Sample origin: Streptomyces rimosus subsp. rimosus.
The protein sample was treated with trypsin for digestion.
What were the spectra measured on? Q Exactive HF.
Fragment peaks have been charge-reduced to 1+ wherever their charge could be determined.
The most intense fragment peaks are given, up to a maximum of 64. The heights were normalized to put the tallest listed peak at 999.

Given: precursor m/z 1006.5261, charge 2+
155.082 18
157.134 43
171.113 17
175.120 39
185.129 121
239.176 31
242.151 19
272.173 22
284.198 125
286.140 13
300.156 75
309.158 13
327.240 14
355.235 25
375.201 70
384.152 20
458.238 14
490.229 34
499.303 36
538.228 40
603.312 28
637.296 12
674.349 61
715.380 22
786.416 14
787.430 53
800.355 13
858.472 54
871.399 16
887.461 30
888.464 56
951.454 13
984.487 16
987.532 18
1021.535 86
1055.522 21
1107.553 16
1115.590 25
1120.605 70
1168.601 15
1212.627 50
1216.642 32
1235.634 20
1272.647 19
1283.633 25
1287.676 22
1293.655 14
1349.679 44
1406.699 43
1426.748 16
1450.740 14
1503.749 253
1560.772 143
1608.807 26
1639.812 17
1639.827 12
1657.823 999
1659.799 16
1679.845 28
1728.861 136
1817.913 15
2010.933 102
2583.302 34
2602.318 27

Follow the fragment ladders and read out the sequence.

In neutral form, the 2+ precursor at m/z 1006.5261 has a mass of 2011.038 Da.

Reading from the C-terminal end, the y series starts at water plus a proton (19.018):
y1 175.120: +156.102 = R
y3 375.201: +200.081 = a gap that may be A + E (this step gives no order)
y4 490.229: +115.028 = D
y5 603.312: +113.083 = L/I
y6 674.349: +71.037 = A
y7 787.430: +113.081 = L/I
y8 858.472: +71.042 = A
y9 1021.535: +163.063 = Y
y10 1120.605: +99.070 = V
y11 1235.634: +115.029 = D
y? 1349.679: +114.045 = tentatively N, or G + G
y? 1406.699: +57.020 = G
y? 1503.749: +97.050 = P
y? 1560.772: +57.023 = G
y? 1657.823: +97.051 = P
y? 1728.861: +71.038 = A
Delta mass, final y ion to intact peptide (MH+): 283.18 = unidentified residues

b ladder, starting at 1.007 for a proton, read from the N-terminus:
b2 185.129: +184.122 = a gap that may be A + L/I (this step gives no order)
b3 284.198: +99.069 = V
b4 355.235: +71.037 = A

The steps fix (184.122 Da)VAPGPG(114.045 Da)DVYALALD(200.081 Da)R, where a mass stands for residues that they leave open. L = Leu or Ile.

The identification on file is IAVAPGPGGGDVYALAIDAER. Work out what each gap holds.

184.122 = IA (calculated 184.121)
114.045 = GG (calculated 114.043)
200.081 = AE (calculated 200.080)
Peptide mass: 2011.037 Da (calculated).

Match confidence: secure, 99%
What each peak is:
155.082  internal PG
157.134  a2
171.113  internal AV
175.120  y1
185.129  b2
242.151  internal AVA
284.198  b3
300.156  internal AID
309.158  internal PGPG
327.240  a4
355.235  b4
375.201  y3
384.152  internal PGGGD
490.229  y4
603.312  y5
674.349  y6
787.430  y7
858.472  y8
1021.535  y9
1120.605  y10
1235.634  y11
1349.679  y13
1406.699  y14
1503.749  y15
1560.772  y16
1639.812  y17-H2O
1657.823  y17
1728.861  y18